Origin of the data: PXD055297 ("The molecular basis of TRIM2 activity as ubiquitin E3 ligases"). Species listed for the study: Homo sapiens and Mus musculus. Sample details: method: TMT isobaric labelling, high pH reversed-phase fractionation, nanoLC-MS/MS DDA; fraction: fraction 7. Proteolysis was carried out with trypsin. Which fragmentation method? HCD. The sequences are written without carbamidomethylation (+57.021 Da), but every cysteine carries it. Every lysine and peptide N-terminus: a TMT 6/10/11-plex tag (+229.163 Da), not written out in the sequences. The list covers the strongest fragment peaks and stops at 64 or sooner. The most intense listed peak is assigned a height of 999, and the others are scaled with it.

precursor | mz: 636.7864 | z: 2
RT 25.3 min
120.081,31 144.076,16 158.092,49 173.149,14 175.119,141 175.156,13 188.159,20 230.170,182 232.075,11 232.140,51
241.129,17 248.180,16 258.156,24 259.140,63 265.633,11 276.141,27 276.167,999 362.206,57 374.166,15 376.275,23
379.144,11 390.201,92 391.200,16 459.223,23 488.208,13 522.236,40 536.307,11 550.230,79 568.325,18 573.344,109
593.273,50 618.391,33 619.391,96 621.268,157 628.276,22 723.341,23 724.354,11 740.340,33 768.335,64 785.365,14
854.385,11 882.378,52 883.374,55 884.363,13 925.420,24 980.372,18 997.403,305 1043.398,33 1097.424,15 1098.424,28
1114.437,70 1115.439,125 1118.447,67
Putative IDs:
- CCAFNDTR, 0.99
Modified residues: only the fixed ones | Calculated mass: 1271.5590 Da | Share of listed intensity explained: 74% | Cleavages seen: 7 of 7 | Precursor neutral mass: 1271.558 Da | Order not fixed by the main ion series: none
Fragment assignments: 120.081 (imm(F)), 158.092 (y1-NH3), 175.119 (y1), 230.170 (cleaved tag), 232.075 (internal CA), 258.156 (y2-H2O), 259.140 (y2-NH3), 276.167 (y2), 362.206 (a1), 374.166 (y3-NH3), 379.144 (internal CAF), 390.201 (b1), 488.208 (y4-NH3), 522.236 (a2), 550.230 (b2), 593.273 (a3), 621.268 (b3), 628.276 (precursor-NH3++), 723.341 (y6), 740.340 (a4), 768.335 (b4), 854.385 (a5), 882.378 (b5), 883.374 (y7), 980.372 (b6-NH3), 997.403 (b6)